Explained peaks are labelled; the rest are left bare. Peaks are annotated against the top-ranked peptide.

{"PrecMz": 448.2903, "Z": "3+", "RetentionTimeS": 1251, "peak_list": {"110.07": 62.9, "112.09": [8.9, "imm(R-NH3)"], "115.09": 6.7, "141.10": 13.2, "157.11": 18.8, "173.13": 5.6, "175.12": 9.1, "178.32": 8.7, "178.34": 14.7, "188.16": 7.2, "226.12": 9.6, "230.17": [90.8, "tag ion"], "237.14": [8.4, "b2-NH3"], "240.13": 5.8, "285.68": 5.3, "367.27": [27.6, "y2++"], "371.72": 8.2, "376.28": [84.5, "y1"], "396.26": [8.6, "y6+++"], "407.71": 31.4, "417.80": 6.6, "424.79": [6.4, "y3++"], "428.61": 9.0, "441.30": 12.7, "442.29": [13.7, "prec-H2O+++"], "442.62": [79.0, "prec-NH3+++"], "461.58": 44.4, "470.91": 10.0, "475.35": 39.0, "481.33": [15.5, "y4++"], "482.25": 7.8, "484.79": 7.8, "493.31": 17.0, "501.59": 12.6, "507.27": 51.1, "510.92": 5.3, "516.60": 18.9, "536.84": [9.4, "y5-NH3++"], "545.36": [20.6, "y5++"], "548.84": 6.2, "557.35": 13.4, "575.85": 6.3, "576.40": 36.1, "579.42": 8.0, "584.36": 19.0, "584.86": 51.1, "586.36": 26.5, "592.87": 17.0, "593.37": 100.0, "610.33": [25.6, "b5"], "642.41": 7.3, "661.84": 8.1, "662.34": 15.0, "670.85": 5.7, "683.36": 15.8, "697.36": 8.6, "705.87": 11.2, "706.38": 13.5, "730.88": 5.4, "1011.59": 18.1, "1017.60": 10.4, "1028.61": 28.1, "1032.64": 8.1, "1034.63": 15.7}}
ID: RPQIDK(+229.16)K(+229.16) (prob. 0.99)
Error: -0.6 ppm
Explained intensity: 31%
Cleavages seen: 6 of 6
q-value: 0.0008
From protein: Thioredoxin-related transmembrane protein 2 (TMX2, Q9Y320)
Location: 232-238
Order not fixed by the main ion series: none

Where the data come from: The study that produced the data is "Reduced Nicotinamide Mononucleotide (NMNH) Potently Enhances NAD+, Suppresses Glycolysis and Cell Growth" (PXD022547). The specimen is from Homo sapiens. Experimental condition: material: cultured cells. Protein cleavage by trypsin. MS instrument: Orbitrap Fusion Lumos | fragmentation: HCD.